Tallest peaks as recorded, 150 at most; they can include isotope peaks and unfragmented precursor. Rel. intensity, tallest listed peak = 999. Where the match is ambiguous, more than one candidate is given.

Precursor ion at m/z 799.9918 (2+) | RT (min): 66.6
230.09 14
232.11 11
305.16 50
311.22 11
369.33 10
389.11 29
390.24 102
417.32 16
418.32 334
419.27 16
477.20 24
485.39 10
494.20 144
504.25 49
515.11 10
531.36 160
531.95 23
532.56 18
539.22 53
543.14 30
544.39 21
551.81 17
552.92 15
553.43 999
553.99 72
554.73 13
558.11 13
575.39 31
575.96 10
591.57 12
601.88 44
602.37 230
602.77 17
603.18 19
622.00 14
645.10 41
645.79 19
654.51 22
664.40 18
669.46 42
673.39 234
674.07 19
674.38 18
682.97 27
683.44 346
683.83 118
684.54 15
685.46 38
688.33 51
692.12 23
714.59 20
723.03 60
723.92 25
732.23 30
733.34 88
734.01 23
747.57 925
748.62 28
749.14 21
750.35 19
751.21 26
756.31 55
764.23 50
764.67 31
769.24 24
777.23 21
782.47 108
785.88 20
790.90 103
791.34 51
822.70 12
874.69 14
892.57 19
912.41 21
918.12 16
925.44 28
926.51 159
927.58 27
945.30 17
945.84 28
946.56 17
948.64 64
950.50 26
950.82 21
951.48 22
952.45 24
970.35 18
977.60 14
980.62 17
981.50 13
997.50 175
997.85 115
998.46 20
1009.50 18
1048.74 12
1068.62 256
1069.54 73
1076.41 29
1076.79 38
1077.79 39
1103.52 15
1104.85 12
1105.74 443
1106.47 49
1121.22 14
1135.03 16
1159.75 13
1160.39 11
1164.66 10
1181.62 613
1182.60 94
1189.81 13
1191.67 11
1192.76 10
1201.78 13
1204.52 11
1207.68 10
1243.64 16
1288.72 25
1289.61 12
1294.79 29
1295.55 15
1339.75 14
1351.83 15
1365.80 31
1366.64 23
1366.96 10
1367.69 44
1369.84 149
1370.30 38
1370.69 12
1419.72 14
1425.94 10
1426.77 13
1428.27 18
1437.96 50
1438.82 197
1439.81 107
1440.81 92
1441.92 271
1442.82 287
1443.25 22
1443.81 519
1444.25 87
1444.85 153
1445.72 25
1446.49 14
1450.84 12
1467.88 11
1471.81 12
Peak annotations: {"494.20": "y_4", "926.51": "y_5", "997.50": "y_6", "1068.62": "y_7", "1181.62": "y_8", "418.32": "b_1", "531.36": "b_2", "602.37": "b_3", "673.39": "b_4", "1105.74": "b_5", "553.43": "b_5^2", "1365.80": "b_7", "683.44": "b_7^2", "747.57": "b_8^2", "477.20": "y_4-17", "390.24": "a_1", "1077.79": "a_5", "790.90": "precursor-18^2", "419.27": "b_1+i", "927.58": "y_5+i", "1069.54": "y_7+i", "1182.60": "y_8+i", "1366.64": "b_7+i"}
Top hit: [TMTpro]-ILAAK[TMTpro]PYQS (99%)
Modified residues: a TMTpro tag on the N-terminus and a TMTpro tag on K5; Chemical formula: C62[13C]14H125N13[15N]4O19; Theoretical neutral mass: 1597.9689 Da; Precursor error: +0.1 ppm; Share of listed intensity explained: 53%; Cleavages seen: 7 of 8; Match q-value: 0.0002; Source protein: Transcription elongation factor GreA (greA, A0A291QE87); Neutral mass: 1597.969 Da

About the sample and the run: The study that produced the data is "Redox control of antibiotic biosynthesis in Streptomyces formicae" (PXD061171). organism=Streptomyces formicae. Conditions of this sample: material: whole-cell biomass; medium: SFM agar; time: 5 days growth. Protease used: trypsin. Data were collected with CID fragmentation on Orbitrap Eclipse. MS2 resolution: low (0.5 m/z tolerance).